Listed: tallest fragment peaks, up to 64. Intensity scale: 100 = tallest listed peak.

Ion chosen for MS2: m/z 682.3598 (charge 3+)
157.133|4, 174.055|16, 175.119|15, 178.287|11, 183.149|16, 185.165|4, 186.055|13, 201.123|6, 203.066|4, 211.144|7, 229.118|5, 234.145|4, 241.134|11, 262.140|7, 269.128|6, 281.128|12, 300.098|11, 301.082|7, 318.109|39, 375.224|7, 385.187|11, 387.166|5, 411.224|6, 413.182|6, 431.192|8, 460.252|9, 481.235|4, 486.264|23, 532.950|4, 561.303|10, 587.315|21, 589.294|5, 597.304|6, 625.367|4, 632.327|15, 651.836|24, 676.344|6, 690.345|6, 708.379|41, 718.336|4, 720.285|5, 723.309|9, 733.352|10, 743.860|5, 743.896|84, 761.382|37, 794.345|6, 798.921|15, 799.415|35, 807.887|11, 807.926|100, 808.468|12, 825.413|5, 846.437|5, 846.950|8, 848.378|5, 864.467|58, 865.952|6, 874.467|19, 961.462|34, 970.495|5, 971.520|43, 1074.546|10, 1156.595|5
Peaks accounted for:
262.140 y2
375.224 y3
561.303 y4
690.345 y5
761.382 y6
874.467 y7
971.520 y8
486.264 y8++
733.352 b6
846.437 b7
961.462 b8
481.235 b8++
1074.546 b9
387.166 internal-AEW
411.224 internal-PIAE
597.304 internal-PIAEW
Ranked matches:
1) LKNDFDLDLPIAEWLDK [firm, 99%]
PTMs: none; Calculated monoisotopic mass: 2044.0517 Da; Bond coverage: 10 of 16; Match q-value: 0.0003; Protein match: Protein translocase subunit SecA (secA, Q8X996); Taxon: Escherichia coli; Measured neutral mass: 2044.058 Da; Residues the ladder does not order: L1-D6, D16-K17

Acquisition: Origin (species): Escherichia coli. Recorded for this sample: run type: fraction series; strain: K12; material: affinity pull-down eluate from cell lysate; genotype: SPA-tagged yacL; treatment: anti-FLAG pull-down, bait YacL; extract: sulfo-SDA crosslinked tryptic peptides, peptide size exclusion fraction; fraction: SEC fraction 08. Enzyme: trypsin. The experiment used Orbitrap Fusion Lumos as its mass spectrometer.